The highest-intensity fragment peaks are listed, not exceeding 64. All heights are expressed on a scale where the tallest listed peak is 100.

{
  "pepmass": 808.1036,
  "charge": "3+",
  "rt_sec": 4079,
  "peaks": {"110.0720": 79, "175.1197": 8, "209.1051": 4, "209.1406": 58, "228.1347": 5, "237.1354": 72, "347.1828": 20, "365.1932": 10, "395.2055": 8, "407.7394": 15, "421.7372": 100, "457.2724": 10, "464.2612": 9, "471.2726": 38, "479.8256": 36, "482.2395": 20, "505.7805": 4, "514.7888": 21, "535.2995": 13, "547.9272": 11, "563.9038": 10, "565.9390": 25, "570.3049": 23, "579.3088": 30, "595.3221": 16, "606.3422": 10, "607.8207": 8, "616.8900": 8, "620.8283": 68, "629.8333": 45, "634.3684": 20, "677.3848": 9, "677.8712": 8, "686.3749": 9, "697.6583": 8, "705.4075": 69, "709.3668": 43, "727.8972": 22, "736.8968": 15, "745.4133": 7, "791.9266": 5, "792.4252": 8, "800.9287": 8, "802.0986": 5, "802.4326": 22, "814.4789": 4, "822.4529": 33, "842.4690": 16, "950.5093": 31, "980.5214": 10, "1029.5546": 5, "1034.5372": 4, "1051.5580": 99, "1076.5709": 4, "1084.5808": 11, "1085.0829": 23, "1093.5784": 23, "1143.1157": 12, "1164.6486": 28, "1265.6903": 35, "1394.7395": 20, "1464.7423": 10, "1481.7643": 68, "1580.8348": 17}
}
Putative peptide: HVQVAVAHVSETITQLNLSGYR, 0.99
Intensity explained: 88%
Organism: Homo sapiens
Measured neutral mass: 2421.289 Da
Residues the ladder does not order: G20-Y21
Fragment assignments:
175.1197  y1
395.2055  y3
482.2395  y4
595.3221  y5
709.3668  y6
822.4529  y7
950.5093  y8
1051.5580  y9
1164.6486  y10
1265.6903  y11
1394.7395  y12
1481.7643  y13
1580.8348  y14
1029.5546  y19^2
1093.5784  y20^2
1143.1157  y21^2
237.1354  b2
365.1932  b3
464.2612  b4
535.2995  b5
634.3684  b6
705.4075  b7
842.4690  b8
421.7372  b8^2
471.2726  b9^2
514.7888  b10^2
579.3088  b11^2
629.8333  b12^2
686.3749  b13^2
736.8968  b14^2
800.9287  b15^2
1034.5372  y9-17
1464.7423  y13-17
1084.5808  y20-18^2
1085.0829  y20-17^2
347.1828  b3-18
505.7805  b10-18^2
570.3049  b11-18^2
620.8283  b12-18^2
727.8972  b14-18^2
791.9266  b15-18^2
209.1406  a2
802.0986  parent-18^3
802.4326  parent-17^3
209.1051  internal-AH
228.1347  internal-VQ
110.0720  immonium H
792.4252  b15-18^2 isotope

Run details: Taxon: Homo sapiens. The proteins had been digested by trypsin. How were the ions fragmented? By HCD.